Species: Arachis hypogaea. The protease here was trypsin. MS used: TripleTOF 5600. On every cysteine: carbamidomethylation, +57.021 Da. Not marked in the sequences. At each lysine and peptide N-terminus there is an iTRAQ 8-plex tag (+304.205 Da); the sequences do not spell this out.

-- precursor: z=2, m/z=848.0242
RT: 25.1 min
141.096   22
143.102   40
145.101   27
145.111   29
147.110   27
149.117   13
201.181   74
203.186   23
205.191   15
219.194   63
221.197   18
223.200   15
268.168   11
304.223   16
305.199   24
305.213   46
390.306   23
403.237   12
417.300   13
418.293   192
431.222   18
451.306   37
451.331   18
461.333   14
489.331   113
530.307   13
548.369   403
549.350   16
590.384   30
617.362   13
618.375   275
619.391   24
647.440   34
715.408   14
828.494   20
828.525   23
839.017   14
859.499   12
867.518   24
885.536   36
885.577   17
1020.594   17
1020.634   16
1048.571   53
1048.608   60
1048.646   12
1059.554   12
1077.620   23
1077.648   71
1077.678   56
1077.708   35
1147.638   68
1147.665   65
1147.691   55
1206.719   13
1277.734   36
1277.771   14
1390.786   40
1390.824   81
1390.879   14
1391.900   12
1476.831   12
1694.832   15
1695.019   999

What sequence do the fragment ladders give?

For precursor m/z 848.0242 and charge 2+: neutral mass 1694.034 Da.

y ions read from the C-terminal end; the starting point is water plus a proton (19.018):
y2 548.369: +529.351 = a gap, perhaps K(+304.21) + P
y3 647.440: +99.071 = V
y5 867.518: +220.078 = a gap, perhaps G + Y
y7 1077.648: +210.130 = a gap, perhaps L/I + P
y9 1277.734: +200.086 = a gap, perhaps A + E
MH+ - last y ion: 417.31 = L/I with the terminal +304.21

b ions read from the N-terminal end; the starting point is a proton (1.007):
b1 418.293: +417.286 = L/I with the terminal +304.21
b2 489.331: +71.038 = A
b3 618.375: +129.044 = E
b5 828.525: +210.150 = a gap, perhaps L/I + P
b6 885.536: +57.011 = G
b7 1048.608: +163.072 = Y
b8 1147.665: +99.057 = V
Subtract the last b ion from the whole peptide (MH+, less water): 529.37 = a gap, perhaps K(+304.21) + P

From these steps alone: LAE[gap 210.150]GYV[gap 529.351]. Read L as L or I.

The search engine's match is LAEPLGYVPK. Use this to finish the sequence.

Gap 210.150 -> PL (210.137)
Gap 529.351 -> PK[iTRAQ8plex] (529.353)
The peptide's calculated mass is 1694.023 Da.

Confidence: very high, 99%
Ions assigned: {"548.369": "y2", "647.440": "y3", "867.518": "y5", "1077.648": "y7", "1206.719": "y8", "1277.734": "y9", "418.293": "b1", "489.331": "b2", "618.375": "b3", "828.525": "b5", "885.536": "b6", "1048.608": "b7", "1147.665": "b8", "390.306": "a1", "461.333": "a2", "590.384": "a3", "1020.594": "a7", "839.017": "precursor-H2O 2+", "1695.019": "precursor", "305.213": "intact tag"}